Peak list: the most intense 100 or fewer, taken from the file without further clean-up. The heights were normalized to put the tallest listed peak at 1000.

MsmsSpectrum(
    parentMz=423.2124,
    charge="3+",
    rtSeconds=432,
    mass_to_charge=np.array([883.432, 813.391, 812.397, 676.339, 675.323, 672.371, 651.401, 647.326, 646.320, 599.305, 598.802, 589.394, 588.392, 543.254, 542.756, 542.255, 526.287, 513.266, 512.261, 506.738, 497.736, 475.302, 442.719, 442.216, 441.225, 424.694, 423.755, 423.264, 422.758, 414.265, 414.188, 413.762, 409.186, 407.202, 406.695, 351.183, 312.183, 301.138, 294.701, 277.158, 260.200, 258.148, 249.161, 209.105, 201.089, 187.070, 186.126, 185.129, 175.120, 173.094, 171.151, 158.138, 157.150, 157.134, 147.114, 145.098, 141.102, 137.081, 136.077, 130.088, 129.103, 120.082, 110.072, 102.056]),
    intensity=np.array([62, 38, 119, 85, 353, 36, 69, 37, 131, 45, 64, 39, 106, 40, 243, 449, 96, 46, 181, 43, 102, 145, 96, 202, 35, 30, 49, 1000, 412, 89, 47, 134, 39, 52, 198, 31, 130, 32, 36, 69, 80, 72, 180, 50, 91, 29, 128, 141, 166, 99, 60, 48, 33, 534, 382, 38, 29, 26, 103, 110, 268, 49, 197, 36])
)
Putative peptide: ALAEAHYAEHR (0.99)
Modified residues: none; Chemical formula: C55H82N18O17; Mass error: +3.8 ppm; Bond coverage: 10 of 10; Protein: Nucleoside diphosphate kinase (ndk, A0A8S0X3A2); Position in protein: 43-53; Organism: Acididesulfobacillus acetoxydans; Observed mass: 1266.615 Da
Fragment annotation:
m/z 157.134: a2
m/z 542.255: y9++
m/z 675.323: y5
m/z 542.756: y9++ isotope
m/z 442.216: y7++
m/z 406.695: y6++
m/z 110.072: immonium H
m/z 512.261: y4
m/z 175.120: y1
m/z 185.129: b2
m/z 312.183: y2
m/z 812.397: y6
m/z 136.077: immonium Y
m/z 497.736: y8-H2O++
m/z 173.094: internal AE-CO
m/z 442.719: y7++ isotope
m/z 201.089: internal AE
m/z 598.802: y10++
m/z 883.432: y7
m/z 209.105: internal AH
m/z 158.138: a2 isotope
m/z 513.266: y4 isotope
m/z 599.305: y10++ isotope
m/z 506.738: y8++
m/z 543.254: y9++ 2nd isotope
m/z 409.186: internal AEAH
m/z 102.056: immonium E
m/z 441.225: y3
m/z 137.081: immonium Y isotope

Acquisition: The specimen is from Acididesulfobacillus acetoxydans. Experimental condition: strain: DSM 29876; material: cells; medium: anoxic basal medium with glycerol and yeast extract; time: mid-exponential phase; treatment: nitrate as electron acceptor (20 mM nitrate). The sample was digested using trypsin. Setup: Orbitrap Exploris 480, HCD.